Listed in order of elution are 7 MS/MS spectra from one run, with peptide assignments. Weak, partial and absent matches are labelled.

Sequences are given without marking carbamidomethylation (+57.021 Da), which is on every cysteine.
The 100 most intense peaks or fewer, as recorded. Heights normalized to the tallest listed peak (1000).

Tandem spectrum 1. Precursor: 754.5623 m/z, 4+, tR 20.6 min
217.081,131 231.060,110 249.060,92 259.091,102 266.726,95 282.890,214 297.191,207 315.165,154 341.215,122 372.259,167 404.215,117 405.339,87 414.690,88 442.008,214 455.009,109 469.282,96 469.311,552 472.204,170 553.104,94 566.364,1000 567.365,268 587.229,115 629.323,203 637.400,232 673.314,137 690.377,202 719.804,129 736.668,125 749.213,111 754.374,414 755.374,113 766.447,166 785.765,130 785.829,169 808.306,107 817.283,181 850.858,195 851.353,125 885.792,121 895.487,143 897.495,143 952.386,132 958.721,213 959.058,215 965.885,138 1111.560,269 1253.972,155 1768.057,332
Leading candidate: AAPAKAEESDDDDDDDDESEEEAPPPKK
Estimated probability: 90%
Intensity explained: 39%
Backbone bonds with an ion: 9 of 27
Source protein: Nucleolin (ncl, A0A671Z3U5)
Precursor neutral mass: 3014.220 Da
Peak assignments: 297.19 [PAK internal], 372.26 [y3], 469.31 [y4], 566.36 [y5], 567.37 [y5 isotope], 637.40 [y6], 766.45 [y7], 850.86 [y15++], 851.35 [y15++ isotope], 895.49 [y8], 965.89 [y17++], 1111.56 [y10]

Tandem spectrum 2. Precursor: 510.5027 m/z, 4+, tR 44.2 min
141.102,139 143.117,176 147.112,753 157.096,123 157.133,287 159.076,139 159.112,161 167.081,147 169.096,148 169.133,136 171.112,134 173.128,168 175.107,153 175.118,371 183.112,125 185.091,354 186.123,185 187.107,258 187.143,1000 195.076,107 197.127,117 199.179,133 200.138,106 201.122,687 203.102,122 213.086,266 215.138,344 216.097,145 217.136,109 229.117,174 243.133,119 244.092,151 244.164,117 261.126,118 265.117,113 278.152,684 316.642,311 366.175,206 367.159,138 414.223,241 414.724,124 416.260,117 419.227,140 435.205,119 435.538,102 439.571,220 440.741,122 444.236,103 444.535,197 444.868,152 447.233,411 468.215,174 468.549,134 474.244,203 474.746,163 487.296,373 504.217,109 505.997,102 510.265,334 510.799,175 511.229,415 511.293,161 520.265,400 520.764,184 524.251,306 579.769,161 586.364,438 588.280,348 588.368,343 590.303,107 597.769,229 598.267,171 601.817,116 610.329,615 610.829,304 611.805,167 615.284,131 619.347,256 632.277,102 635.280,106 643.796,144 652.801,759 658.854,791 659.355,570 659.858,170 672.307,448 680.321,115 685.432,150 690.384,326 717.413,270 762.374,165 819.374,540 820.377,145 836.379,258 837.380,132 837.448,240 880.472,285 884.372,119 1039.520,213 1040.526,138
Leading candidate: QTNEQGKDVPDHAVLEMK
Estimated probability: 90%
Intensity explained: 18%
Backbone bonds with an ion: 6 of 17
Source protein: Heteroous nuclear ribonucleoprotein U like 1 (HNRNPUL1, A0A671XLI7)
Precursor neutral mass: 2037.982 Da
Peak assignments: 147.11 [y1], 213.09 [b2-NH3], 261.13 [y2-NH3], 278.15 [y2], 414.22 [y7++], 414.72 [y7++ isotope], 506.00 [prec-H2O++++], 520.27 [y9++], 520.76 [y9++ isotope], 597.77 [b11-H2O++], 598.27 [b11-H2O++ isotope], 619.35 [y5], 690.38 [y6], 884.37 [b8-NH3], 1039.52 [y9], 1040.53 [y9 isotope]

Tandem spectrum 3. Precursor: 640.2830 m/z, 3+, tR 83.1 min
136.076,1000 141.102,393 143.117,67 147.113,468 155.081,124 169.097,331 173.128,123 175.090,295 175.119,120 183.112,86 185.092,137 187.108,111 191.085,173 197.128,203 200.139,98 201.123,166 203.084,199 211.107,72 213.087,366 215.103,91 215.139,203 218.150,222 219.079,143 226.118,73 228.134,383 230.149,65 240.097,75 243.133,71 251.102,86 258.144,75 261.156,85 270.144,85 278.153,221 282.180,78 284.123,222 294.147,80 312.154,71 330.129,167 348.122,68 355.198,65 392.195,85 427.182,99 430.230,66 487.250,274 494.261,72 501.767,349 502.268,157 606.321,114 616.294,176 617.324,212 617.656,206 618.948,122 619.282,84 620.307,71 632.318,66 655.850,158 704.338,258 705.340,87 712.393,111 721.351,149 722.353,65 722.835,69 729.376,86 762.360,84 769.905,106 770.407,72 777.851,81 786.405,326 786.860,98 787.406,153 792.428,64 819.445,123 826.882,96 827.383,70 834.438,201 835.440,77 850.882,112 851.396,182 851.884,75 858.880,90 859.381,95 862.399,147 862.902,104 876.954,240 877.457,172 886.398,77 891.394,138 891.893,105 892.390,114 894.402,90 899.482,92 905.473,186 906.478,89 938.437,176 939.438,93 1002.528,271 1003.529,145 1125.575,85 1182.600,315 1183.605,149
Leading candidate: M[Oxidation]AEQAERYEDMASLMK
Estimated probability: 65%
Also possible: MAEQAERYEDM[Oxidation]ASLMK (prob. 20%)
Source protein: 14-3-3 domain-containing protein (ywhaz, A0A671TNW1)
Precursor neutral mass: 1917.827 Da
Peak assignments, taking the likeliest candidate: 136.08 [Imm-Y], 147.11 [y1], 155.08 [b2-CH4SO], 191.09 [a2], 219.08 [b2], 278.15 [y2], 348.12 [b3], 618.95 [prec-CH4SO+++], 619.28 [prec-CH4SO+++ isotope], 777.85 [y13-NH3++], 850.88 [y14++], 886.40 [y15++]
Likely co-fragmented peptide: APDVDIKGPEIGIEGPDAK, 3+, precursor 641.01. Ions: 169.10 [b2], 218.15 [y2], 284.12 [b3], 430.23 [y4], 487.25 [y5], 616.29 [y6], 729.38 [y7], 899.48 [y9], 1125.58 [y11], 1182.60 [y12]

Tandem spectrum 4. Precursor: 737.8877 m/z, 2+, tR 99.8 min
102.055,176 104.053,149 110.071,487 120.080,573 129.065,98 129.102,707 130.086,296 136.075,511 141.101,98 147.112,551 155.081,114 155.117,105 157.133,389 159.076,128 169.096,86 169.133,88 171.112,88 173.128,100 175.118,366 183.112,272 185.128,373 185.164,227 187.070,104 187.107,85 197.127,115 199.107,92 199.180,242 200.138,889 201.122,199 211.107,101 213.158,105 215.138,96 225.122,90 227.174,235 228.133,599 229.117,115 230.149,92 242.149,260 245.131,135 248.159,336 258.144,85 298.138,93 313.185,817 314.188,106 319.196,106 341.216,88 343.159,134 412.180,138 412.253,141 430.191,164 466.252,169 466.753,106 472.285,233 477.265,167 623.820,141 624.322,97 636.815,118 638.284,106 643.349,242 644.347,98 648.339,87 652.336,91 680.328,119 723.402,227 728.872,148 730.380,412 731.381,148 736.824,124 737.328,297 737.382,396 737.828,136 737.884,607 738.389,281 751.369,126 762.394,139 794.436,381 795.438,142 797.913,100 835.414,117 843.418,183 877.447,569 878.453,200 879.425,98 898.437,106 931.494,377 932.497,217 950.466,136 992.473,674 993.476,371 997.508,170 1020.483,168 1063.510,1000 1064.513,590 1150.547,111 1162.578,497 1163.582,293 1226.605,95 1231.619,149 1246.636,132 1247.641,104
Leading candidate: ALQVADFSGNPLSR
Estimated probability: 99%
Intensity explained: 40%
Backbone bonds with an ion: 9 of 13
Source protein: Leucine rich repeat containing 1 (LRRC1, A0A671YUR9)
Precursor neutral mass: 1473.761 Da
Peak assignments: 120.08 [Imm-F], 157.13 [a2], 175.12 [y1], 185.13 [b2], 313.19 [b3], 314.19 [b3 isotope], 341.22 [LQV internal], 412.25 [b4], 472.29 [y4], 636.82 [y12-H2O++], 643.35 [y6], 644.35 [y6 isotope], 728.87 [prec-H2O++], 730.38 [y7], 731.38 [y7 isotope], 737.88 [prec++], 738.39 [prec++ isotope], 877.45 [y8], 878.45 [y8 isotope], 992.47 [y9], 993.48 [y9 isotope], 1063.51 [y10], 1064.51 [y10 isotope], 1162.58 [y11], 1163.58 [y11 isotope]
Likely co-fragmented peptide: NLDSLHAFVSAATK, 2+, precursor 737.39. Ions: 147.11 [y1], 228.13 [b2], 248.16 [y2], 319.20 [y3], 343.16 [b3], 430.19 [b4], 477.27 [y5], 680.33 [b6], 723.40 [y7], 751.37 [b7], 794.44 [y8], 898.44 [b8], 931.49 [y9], 997.51 [b9], 1226.61 [b12], 1246.64 [y12]

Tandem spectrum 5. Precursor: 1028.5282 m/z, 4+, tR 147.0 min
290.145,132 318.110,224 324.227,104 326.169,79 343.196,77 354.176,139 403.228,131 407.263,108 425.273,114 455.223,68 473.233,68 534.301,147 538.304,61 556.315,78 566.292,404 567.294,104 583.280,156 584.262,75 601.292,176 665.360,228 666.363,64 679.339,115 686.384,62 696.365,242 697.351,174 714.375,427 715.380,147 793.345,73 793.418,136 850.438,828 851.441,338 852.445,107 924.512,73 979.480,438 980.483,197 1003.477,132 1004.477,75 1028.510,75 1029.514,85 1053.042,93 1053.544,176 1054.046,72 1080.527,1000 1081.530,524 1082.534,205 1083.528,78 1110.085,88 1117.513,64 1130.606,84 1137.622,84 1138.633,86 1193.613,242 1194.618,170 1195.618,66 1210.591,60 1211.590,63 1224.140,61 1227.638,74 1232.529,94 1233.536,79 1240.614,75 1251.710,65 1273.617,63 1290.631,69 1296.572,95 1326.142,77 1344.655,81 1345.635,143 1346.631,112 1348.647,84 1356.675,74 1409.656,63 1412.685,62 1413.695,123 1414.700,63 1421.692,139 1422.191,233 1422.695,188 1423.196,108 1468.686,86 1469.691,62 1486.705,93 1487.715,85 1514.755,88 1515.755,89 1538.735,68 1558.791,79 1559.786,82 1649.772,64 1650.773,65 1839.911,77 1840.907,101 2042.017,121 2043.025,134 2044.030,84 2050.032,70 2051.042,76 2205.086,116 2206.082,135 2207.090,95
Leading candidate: NGSITQIPILTMPNDDITHPIPDLTGYITEGQVYIDR
Estimated probability: 90%
Intensity explained: 67%
Backbone bonds with an ion: 20 of 36
Source protein: Vacuolar proton pump subunit B (atp6v1ba, A0A671UUQ6)
Precursor neutral mass: 4110.084 Da
Peak assignments: 290.15 [y2], 324.23 [IPI internal], 326.17 [IPD internal], 343.20 [ITQ internal], 354.18 [b4-H2O], 403.23 [y3], 425.27 [PILT internal], 455.22 [b5-H2O], 473.23 [b5], 556.32 [PILTM internal], 566.29 [y4], 567.29 [y4 isotope], 583.28 [b6-H2O], 584.26 [b6-NH3], 601.29 [b6], 665.36 [y5], 666.36 [y5 isotope], 686.38 [a7], 696.37 [b7-H2O], 697.35 [b7-NH3], 714.38 [b7], 715.38 [b7 isotope], 793.42 [y6], 850.44 [y7], 851.44 [y7 isotope], 852.45 [y7 2nd isotope], 924.51 [b9], 979.48 [y8], 980.48 [y8 isotope], 1080.53 [y9], 1081.53 [y9 isotope], 1082.53 [y9 2nd isotope], 1083.53 [y9 3rd isotope], 1138.63 [b11], 1193.61 [y10], 1194.62 [y10 isotope], 1195.62 [y10 2nd isotope], 1356.68 [y11], 1412.69 [y25-H2O++], 1413.70 [y12], 1414.70 [y12 isotope], 1421.69 [y25++], 1422.19 [y25++ isotope], 1422.70 [y25++ 2nd isotope], 1423.20 [y25++ 3rd isotope], 1514.76 [y13], 1515.76 [y13 isotope], 1839.91 [y16], 1840.91 [y16 isotope], 2050.03 [y18], 2051.04 [y18 isotope]

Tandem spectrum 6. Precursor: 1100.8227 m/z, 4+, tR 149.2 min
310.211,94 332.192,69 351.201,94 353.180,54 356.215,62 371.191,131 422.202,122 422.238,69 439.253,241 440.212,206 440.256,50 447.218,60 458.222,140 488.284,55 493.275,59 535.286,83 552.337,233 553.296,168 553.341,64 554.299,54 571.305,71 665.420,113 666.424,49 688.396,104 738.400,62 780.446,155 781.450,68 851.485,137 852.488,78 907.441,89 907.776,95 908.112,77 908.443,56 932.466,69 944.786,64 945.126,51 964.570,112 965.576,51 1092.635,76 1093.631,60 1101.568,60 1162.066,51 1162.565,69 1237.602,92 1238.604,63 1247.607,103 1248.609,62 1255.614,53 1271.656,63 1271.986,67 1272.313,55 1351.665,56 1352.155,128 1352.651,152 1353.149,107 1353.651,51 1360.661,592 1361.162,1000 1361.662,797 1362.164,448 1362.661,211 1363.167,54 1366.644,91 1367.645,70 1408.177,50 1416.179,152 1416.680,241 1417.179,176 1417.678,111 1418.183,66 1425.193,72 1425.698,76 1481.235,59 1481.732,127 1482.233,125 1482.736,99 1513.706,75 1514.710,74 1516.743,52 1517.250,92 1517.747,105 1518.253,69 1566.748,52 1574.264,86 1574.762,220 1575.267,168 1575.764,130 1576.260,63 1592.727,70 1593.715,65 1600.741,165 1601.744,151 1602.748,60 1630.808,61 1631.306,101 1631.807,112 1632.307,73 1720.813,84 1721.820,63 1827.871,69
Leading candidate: SISTSIPVLELIDALQPNSVNFELVKTEDLSDEDKLDNAK
Estimated probability: 99%
Intensity explained: 68%
Backbone bonds with an ion: 13 of 39
Source protein: Plastin-3 (LOC115568982, A0A671WPF7)
Precursor neutral mass: 4399.262 Da
Peak assignments: 310.21 [IPV internal], 332.19 [y3], 356.22 [LEL internal], 371.19 [b4-H2O], 439.25 [PVLE internal], 440.26 [PVLE internal isotope], 447.22 [y4], 458.22 [b5-H2O], 552.34 [PVLEL internal], 553.34 [PVLEL internal isotope], 571.31 [b6-H2O], 665.42 [PVLELI internal], 666.42 [PVLELI internal isotope], 688.40 [y6], 907.44 [y24+++], 907.78 [y24+++ isotope], 908.11 [y24+++ 2nd isotope], 908.44 [y24+++ 3rd isotope], 932.47 [y8], 1162.07 [y20++], 1162.57 [y20++ isotope], 1247.61 [y11], 1248.61 [y11 isotope], 1351.67 [y24-H2O++], 1352.16 [y24-NH3++], 1352.65 [y24-NH3++ isotope], 1353.15 [y24-NH3++ 2nd isotope], 1353.65 [y24-NH3++ 3rd isotope], 1360.66 [y24++], 1361.16 [y24++ isotope], 1361.66 [y24++ 2nd isotope], 1362.16 [y24++ 3rd isotope], 1416.18 [y25-NH3++], 1416.68 [y25-NH3++ isotope], 1417.18 [y25-NH3++ 2nd isotope], 1417.68 [y25-NH3++ 3rd isotope], 1481.24 [y26++], 1481.73 [y26++ isotope], 1482.23 [y26++ 2nd isotope], 1482.74 [y26++ 3rd isotope], 1516.74 [y27++], 1517.25 [y27++ isotope], 1517.75 [y27++ 2nd isotope], 1518.25 [y27++ 3rd isotope], 1574.26 [y28++], 1574.76 [y28++ isotope], 1575.27 [y28++ 2nd isotope], 1575.76 [y28++ 3rd isotope], 1592.73 [y14], 1630.81 [y29++], 1631.31 [y29++ isotope], 1631.81 [y29++ 2nd isotope], 1632.31 [y29++ 3rd isotope], 1720.81 [y15], 1721.82 [y15 isotope]

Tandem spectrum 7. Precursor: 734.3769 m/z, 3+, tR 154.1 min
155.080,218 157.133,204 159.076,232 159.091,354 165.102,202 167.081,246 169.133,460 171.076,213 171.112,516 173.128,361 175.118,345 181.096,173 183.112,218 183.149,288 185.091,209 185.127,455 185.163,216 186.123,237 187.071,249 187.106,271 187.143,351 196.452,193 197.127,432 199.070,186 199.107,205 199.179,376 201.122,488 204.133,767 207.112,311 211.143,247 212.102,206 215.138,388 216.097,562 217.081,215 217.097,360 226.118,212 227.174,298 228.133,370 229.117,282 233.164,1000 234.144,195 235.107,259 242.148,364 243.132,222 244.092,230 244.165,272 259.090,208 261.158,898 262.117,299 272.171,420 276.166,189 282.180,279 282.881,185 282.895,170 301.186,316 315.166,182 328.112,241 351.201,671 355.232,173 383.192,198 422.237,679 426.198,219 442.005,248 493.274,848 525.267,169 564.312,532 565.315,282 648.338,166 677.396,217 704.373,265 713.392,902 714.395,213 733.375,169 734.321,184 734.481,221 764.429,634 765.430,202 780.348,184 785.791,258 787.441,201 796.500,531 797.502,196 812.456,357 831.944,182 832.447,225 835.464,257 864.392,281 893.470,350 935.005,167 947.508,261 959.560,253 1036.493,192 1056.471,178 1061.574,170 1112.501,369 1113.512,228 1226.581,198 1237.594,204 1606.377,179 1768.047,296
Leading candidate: LFIGGLSFETNEESLAAAFGK
Estimated probability: 99%
Intensity explained: 28%
Backbone bonds with an ion: 11 of 20
Source protein: Cold inducible RNA binding protein a (cirbpa, A0A671WTP3)
Precursor neutral mass: 2200.109 Da
Peak assignments: 186.12 [y2-H2O], 187.11 [y2-NH3], 204.13 [y2], 228.13 [IGG internal], 233.16 [a2], 261.16 [b2], 315.17 [GGLS internal], 351.20 [y3], 422.24 [y4], 493.27 [y5], 564.31 [y6], 565.32 [y6 isotope], 677.40 [y7], 764.43 [y8], 765.43 [y8 isotope], 835.46 [b8], 893.47 [y9], 1237.59 [y12]

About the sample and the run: The sample originates from Sparus aurata. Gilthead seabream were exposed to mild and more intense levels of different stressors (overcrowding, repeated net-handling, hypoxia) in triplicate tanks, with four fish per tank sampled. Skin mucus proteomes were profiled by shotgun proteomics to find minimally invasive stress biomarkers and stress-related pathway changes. Recorded for this sample: material: skin mucus; treatment: hypoxia. The digesting enzyme was trypsin. Run on Q Exactive.